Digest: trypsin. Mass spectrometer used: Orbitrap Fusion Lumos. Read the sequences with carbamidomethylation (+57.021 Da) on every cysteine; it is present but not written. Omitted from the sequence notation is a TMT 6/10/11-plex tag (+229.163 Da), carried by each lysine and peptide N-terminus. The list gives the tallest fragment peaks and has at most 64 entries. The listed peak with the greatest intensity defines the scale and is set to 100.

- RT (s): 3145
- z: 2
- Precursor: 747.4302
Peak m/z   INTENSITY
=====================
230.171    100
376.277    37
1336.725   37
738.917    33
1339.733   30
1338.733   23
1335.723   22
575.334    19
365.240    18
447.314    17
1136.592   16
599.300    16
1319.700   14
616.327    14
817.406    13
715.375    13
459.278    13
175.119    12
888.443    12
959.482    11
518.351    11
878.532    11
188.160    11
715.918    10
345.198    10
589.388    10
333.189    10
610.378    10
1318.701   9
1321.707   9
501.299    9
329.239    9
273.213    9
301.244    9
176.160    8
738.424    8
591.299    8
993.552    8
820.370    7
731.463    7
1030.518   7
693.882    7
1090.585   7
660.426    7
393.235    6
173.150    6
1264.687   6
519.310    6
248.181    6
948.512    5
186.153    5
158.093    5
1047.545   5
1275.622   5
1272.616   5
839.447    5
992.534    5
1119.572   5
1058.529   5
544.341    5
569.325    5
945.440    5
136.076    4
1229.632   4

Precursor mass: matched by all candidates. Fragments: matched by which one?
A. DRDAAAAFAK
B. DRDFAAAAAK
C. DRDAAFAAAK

B fits best. Matched b and y ions per candidate: 9 for A, 13 for B and 11 for C.

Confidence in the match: 0.99
Explained peaks: 230.17: tag ion | 345.20: b1 | 376.28: y1 | 447.31: y2 | 501.30: b2 | 518.35: y3 | 575.33: y9²⁺ | 589.39: y4 | 599.30: b3-NH3 | 616.33: b3 | 660.43: y5 | 731.46: y6 | 738.42: parent-H2O²⁺ | 738.92: parent-NH3²⁺ | 817.41: b5-NH3 | 878.53: y7 | 888.44: b6-NH3 | 959.48: b7-NH3 | 993.55: y8 | 1030.52: b8-NH3 | 1047.55: b8